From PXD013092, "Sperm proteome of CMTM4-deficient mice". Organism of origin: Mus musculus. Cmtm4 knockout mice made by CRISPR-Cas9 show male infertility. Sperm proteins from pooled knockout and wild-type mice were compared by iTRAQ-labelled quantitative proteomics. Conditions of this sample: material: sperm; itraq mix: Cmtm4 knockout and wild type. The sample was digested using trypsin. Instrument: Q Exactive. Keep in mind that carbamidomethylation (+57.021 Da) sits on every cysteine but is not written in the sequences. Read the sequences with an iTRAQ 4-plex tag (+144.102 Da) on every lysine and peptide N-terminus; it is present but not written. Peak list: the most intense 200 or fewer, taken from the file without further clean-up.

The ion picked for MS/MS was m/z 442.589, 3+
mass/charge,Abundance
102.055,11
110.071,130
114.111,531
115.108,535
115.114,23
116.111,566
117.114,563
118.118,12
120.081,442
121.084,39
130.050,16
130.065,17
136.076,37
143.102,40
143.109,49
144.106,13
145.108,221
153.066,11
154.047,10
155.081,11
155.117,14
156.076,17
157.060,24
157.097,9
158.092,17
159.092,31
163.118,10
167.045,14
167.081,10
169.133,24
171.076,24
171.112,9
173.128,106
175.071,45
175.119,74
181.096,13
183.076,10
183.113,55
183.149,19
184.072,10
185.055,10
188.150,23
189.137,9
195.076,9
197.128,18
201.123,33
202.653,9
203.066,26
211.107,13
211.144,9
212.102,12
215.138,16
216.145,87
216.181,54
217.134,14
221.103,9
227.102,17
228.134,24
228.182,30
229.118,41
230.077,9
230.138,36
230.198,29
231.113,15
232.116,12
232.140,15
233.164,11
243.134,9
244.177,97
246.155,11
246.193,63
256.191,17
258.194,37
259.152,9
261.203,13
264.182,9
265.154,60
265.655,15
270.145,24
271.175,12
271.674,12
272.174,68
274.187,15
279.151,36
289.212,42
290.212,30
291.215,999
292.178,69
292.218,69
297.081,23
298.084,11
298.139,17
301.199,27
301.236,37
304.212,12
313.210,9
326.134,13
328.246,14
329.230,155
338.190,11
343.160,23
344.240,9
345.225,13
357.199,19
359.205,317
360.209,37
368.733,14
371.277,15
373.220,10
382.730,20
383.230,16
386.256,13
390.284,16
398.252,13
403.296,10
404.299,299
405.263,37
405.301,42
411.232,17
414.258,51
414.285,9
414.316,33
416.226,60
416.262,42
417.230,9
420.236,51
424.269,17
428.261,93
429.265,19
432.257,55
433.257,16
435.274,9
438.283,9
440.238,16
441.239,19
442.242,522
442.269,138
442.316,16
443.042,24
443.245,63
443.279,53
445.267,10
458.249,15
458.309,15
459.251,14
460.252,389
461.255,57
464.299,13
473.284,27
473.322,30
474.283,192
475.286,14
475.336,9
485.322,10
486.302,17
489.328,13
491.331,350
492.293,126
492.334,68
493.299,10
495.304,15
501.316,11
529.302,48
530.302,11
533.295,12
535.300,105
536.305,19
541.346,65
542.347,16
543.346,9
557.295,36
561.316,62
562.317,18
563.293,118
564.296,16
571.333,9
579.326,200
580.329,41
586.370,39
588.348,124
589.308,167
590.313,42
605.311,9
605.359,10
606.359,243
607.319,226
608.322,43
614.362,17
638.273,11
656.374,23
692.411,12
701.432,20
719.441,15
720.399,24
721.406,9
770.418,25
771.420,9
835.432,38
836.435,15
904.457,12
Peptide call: VDTFLDSLK (prob. 0.99)
Modifications: only the fixed ones; Chemical formula: C55[13C]6H100N12[15N]2O18; Calculated mass: 1324.7482 Da; Protein: Dynein axonemal heavy chain 17 (Dnah17, Q69Z23); Protein's organism: Mus musculus
Assigned peaks: 291.215: y(1), 404.299: y(2), 202.653: y(2)^2, 491.331: y(3), 606.359: y(4), 719.441: y(5), 244.177: b(1), 359.205: b(2), 460.252: b(3), 607.319: b(4), 720.399: b(5), 835.432: b(6), 274.187: y(1)-NH3, 473.322: y(3)-H2O, 588.348: y(4)-H2O, 701.432: y(5)-H2O, 589.308: b(4)-H2O, 904.457: b(7)-H2O, 216.181: a(1), 432.257: a(3), 579.326: a(4), 692.411: a(5), 173.128: internal-SL-CO, 175.071: internal-DS-CO, 183.113: internal-SL-H2O, 185.055: internal-DS-H2O, 201.123: internal-SL, 203.066: internal-DS, 229.118: internal-LD, 120.081: Imm-F, 145.108: intact tag, 114.111: reporter, 115.108: reporter, 115.114: reporter, 116.111: reporter, 117.114: reporter, 118.118: reporter M+1, 121.084: Imm-F M+1, 292.218: y(1) M+1, 360.209: b(2) M+1, 405.301: y(2) M+1, 433.257: a(3) M+1, 461.255: b(3) M+1, 492.334: y(3) M+1, 580.329: a(4) M+1, 590.313: b(4)-H2O M+1, 608.322: b(4) M+1, 721.406: b(5) M+1, 836.435: b(6) M+1